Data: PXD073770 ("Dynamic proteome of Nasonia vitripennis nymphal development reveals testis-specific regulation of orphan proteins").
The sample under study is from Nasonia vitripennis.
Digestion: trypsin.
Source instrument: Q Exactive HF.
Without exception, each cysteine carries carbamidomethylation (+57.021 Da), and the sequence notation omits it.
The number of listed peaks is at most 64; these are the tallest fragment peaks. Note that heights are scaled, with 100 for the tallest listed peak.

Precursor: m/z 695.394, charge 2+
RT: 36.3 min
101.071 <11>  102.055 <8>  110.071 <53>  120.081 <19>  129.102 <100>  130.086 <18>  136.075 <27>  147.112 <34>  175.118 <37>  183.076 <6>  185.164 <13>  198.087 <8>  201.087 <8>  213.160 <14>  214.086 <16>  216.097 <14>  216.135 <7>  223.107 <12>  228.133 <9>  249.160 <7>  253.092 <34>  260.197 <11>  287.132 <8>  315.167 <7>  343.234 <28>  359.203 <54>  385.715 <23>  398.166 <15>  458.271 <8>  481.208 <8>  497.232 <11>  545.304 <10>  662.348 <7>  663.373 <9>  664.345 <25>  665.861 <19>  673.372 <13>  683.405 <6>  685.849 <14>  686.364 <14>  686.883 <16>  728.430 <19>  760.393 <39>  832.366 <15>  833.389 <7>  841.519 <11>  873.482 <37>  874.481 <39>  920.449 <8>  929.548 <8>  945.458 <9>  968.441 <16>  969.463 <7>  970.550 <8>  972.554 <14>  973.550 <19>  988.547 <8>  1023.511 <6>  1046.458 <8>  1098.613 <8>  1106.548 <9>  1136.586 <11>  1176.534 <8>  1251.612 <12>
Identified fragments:
immonium Q	101.07
immonium E	102.06
y1-H2O	129.10
y1-NH3	130.09
immonium Y	136.08
y1	147.11
y2	260.20
b5	662.35
precursor-NH3++	686.88
y8	728.43
y9	841.52
b9	920.45
y10	970.55
y11	1098.61
Suggested sequence: KYQEIGGGSPILK (90%)
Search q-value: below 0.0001 | Source protein: Ferrochelatase (100119423, A0A7M7G4K2) | Location: 96-108 | Observed mass: 1388.773 Da | Order not fixed by the main ion series: K1-Y2, G6-S9, P10-I11